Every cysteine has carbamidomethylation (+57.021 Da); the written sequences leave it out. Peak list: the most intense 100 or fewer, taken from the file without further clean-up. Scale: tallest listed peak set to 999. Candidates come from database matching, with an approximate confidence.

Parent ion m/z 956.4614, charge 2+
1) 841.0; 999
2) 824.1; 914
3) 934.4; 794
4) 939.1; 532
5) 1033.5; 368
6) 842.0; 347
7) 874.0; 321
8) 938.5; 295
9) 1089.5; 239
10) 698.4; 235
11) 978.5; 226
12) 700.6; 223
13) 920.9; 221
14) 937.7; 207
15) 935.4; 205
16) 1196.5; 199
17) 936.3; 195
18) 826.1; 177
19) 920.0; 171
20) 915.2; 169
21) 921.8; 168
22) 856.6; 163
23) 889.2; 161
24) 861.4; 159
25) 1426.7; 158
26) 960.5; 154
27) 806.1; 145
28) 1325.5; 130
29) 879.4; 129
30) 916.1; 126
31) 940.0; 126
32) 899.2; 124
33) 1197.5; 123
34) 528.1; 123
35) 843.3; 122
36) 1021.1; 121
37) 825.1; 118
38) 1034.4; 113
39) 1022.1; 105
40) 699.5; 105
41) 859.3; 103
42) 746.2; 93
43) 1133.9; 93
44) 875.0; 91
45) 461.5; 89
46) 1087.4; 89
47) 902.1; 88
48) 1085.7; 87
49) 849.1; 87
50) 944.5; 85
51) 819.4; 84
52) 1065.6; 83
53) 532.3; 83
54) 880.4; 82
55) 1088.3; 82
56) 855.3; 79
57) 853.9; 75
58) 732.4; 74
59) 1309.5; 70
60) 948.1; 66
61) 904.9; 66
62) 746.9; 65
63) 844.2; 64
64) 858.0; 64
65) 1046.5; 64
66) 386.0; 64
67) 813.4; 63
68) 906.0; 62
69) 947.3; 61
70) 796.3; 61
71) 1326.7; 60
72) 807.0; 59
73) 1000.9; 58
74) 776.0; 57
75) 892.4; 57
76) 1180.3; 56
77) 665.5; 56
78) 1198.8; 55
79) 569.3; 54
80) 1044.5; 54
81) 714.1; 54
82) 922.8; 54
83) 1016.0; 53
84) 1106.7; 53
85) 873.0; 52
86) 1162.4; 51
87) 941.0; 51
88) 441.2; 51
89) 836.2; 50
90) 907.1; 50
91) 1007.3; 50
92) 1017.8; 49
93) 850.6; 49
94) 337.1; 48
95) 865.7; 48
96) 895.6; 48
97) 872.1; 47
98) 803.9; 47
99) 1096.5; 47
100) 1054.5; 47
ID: TAEALTEYVN[Deamidated]SEAATNVK
Confidence: secure
Formula: C81H130N20O33
Calculated monoisotopic mass: 1910.9109 Da
Precursor error: -1.4 ppm
Share of listed intensity explained: 25%
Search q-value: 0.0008
Neutral mass: 1910.908 Da
Residues the ladder does not order: T1-E3, A4-L5, A14-K18
Fragment assignments: 532.3 (y5), 569.3 (b6-H2O), 732.4 (y7), 806.1 (y15++), 819.4 (y8), 861.4 (b8-H2O), 879.4 (b8), 880.4 (b8 iso1), 934.4 (y9), 935.4 (y9 iso1), 960.5 (b9-H2O), 978.5 (b9), 1033.5 (y10), 1034.4 (y10 iso1), 1196.5 (y11), 1197.5 (y11 iso1), 1309.5 (b12), 1325.5 (y12), 1326.7 (y12 iso1), 1426.7 (y13)

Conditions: Proteins were proteolysed with trypsin. Fragmentation method: CID. Fragment tolerance: 0.5 m/z.